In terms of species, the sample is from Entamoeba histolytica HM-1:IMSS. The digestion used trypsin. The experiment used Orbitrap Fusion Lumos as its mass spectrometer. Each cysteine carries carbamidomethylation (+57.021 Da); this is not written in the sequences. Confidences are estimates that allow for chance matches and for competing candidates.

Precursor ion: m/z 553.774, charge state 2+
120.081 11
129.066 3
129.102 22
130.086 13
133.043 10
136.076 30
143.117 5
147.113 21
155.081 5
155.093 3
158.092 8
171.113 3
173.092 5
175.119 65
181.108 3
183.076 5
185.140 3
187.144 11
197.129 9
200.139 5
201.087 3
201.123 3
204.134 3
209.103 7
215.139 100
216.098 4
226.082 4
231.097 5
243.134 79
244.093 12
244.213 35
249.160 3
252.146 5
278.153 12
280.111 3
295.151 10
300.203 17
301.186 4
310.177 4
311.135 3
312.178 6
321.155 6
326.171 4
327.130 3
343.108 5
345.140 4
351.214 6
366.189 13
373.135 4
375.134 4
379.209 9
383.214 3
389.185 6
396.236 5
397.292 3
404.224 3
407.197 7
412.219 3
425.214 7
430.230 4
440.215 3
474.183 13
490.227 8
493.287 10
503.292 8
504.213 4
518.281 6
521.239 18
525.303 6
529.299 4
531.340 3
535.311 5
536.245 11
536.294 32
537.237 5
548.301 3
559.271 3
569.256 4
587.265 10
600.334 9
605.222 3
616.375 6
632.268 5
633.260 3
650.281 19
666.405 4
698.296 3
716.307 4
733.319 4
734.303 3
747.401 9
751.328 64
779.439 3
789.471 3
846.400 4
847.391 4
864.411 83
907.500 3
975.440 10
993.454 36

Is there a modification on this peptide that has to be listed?
None.

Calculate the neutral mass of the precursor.
Take the m/z, subtract 1.00728, multiply what remains by 2, and you get 1105.533 Da.

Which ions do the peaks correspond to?
147.113: y1
278.153: y2
407.197: y3
521.239: y4
650.281: y5
751.328: y6
864.411: y7
993.454: y8
243.134: b2
129.102: y1-H2O
130.086: y1-NH3
389.185: y3-H2O
504.213: y4-NH3
632.268: y5-H2O
633.260: y5-NH3
733.319: y6-H2O
734.303: y6-NH3
846.400: y7-H2O
847.391: y7-NH3
975.440: y8-H2O
215.139: a2
216.098: internal EN-CO
226.082: internal EN-H2O
231.097: internal TE
244.093: internal EN
327.130: internal TEN-H2O
345.140: internal TEN
373.135: internal ENE
375.134: internal NEM
474.183: internal TENE

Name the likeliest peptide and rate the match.
IEITENEMK
P(correct): 99%

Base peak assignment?
Peak at m/z 215.139, assigned a2: the first 2 residues (IE), charge 1+, minus CO.

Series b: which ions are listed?
b2.

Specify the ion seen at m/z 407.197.
m/z 407.197 is y3: the last 3 residues (EMK), charge 1+.

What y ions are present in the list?
y1, y2, y3, y4, y5, y6, y7 and y8.